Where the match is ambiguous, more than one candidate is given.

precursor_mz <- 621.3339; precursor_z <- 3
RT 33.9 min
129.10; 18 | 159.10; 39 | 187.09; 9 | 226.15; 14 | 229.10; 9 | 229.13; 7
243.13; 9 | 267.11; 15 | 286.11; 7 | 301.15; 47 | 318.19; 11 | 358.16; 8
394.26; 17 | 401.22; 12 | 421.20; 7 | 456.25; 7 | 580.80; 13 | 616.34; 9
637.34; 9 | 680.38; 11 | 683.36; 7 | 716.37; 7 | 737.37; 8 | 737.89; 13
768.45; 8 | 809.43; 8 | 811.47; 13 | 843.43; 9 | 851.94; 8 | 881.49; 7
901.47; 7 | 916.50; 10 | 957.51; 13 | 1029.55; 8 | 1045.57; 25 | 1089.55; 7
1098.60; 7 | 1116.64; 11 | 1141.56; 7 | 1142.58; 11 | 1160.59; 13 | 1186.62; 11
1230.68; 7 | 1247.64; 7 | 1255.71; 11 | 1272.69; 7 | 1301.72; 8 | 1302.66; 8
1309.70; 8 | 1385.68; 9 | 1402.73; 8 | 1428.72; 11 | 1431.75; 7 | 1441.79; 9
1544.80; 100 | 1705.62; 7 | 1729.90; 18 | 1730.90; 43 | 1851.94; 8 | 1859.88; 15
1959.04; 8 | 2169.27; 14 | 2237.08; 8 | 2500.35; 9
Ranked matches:
#1 KPTEKNLYADIEAAWL (99%)
Calculated mass: 1860.9622 Da
Explained intensity: 40%
Cleavages seen: 10 of 15
Measured neutral mass: 1860.980 Da
Order taken from the database: K1-P2, T3-E4, K5-L7, Y8-A9
Peak annotations:
318.19,y2
226.15,b2
456.25,b4
811.47,b7
1045.57,b9
1160.59,b10
580.80,b10(2+)
637.34,b11(2+)
1402.73,b12
737.37,b13(2+)
1544.80,b14
1730.90,b15
680.38,b6-18
957.51,b8-17
1142.58,b10-18
1255.71,b11-18
1385.68,b12-17
358.16,int DIE

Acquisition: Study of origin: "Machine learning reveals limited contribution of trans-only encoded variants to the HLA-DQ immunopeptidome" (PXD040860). The sample material stems from Homo sapiens. Sample conditions: run type: fraction series; strain: IHW09023; material: HLA-homozygous B lymphoblastoid cells; medium: RPMI with 15% fetal bovine serum and sodium pyruvate; extract: HLA-DQ-bound peptides (SPVL3 antibody affinity eluate); fraction: RP-HPLC fraction 26. A protease was not used on the sample before the peptides were measured. Spectra from TripleTOF 5600.